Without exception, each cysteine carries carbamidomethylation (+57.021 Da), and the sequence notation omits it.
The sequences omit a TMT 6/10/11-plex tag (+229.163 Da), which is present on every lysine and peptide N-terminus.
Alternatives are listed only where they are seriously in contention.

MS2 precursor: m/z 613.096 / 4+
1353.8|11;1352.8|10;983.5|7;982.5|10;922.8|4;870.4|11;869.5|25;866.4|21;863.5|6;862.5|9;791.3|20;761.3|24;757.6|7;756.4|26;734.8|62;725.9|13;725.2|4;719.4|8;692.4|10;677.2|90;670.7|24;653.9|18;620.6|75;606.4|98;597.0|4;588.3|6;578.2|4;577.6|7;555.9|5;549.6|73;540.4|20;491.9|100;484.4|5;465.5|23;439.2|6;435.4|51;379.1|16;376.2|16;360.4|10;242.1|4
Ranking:
1) EDPANILQELPAPLLDDK (prob. 0.99)
Mods: only the fixed ones
Explained intensity: 86%
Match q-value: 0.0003
Source protein: Elongator complex protein 4 (ELP4, Q96EB1)
Location: 120-137
Measured neutral mass: 2448.355 Da
Fragment matches:
y4++: 360.4
y1: 376.2
b6++: 435.4
y6++: 465.5
b7++: 491.9
y8++: 549.6
b8++: 555.9
y3-H2O: 588.3
y9-H2O++: 597.0
y3: 606.4
b9++: 620.6
y10++: 670.7
b10++: 677.2
y4: 719.4
y11++: 734.8
b5: 756.4
b5 iso1: 757.6
b12++: 761.3
y12++: 791.3
b14++: 866.4
b6: 869.5
b6 iso1: 870.4
b15++: 922.8
b7: 982.5
b7 iso1: 983.5
b10: 1352.8

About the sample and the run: Sample species: Homo sapiens. Recorded for this sample: material: cell line lysate. Protein digestion was performed with trypsin. Precursors were fragmented using CID; instrument: Orbitrap Fusion. Fragment tolerance: 0.5 m/z.